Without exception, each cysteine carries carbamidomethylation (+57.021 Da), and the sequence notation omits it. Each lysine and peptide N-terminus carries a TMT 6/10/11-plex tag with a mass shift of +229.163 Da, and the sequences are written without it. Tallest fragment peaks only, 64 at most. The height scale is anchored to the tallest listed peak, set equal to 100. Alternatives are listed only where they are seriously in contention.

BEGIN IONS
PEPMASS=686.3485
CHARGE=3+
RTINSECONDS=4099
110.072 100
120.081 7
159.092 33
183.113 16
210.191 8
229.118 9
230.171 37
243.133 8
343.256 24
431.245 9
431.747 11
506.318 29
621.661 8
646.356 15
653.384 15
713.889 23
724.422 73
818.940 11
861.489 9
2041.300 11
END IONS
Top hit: IYFAHWPDHSLGSAQV (confidence 85%)
Elemental formula: C94[13C]4H138N23[15N]O25
Calculated mass: 2056.0370 Da
Bond coverage: 5 of 15
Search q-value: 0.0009
Protein: Hemoglobin, alpha adult 2 isoform X1 (hbaa2, A0AC58IQ12)
Protein positions: 74-89
Protein's organism: Danio rerio
Precursor neutral mass: 2056.024 Da
Cleavage: one end was not made by the enzyme
Residues whose order the peaks leave open: W6-V16
Annotated peaks: {"imm(H)": 110.07, "b_4": 724.42, "tag ion": 230.17, "imm(W)": 159.09, "b_2": 506.32, "b_1": 343.26, "b_3": 653.38, "b_5": 861.49, "b_5^2+": 431.25, "y_2-NH3": 229.12, "imm(F)": 120.08}

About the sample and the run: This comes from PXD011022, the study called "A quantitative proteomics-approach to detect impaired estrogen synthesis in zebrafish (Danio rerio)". Sampled organism(s): Danio rerio. Sample details: material: liver; time: 21 days exposure. The peptides result from digestion with trypsin. Instrument used: Q Exactive.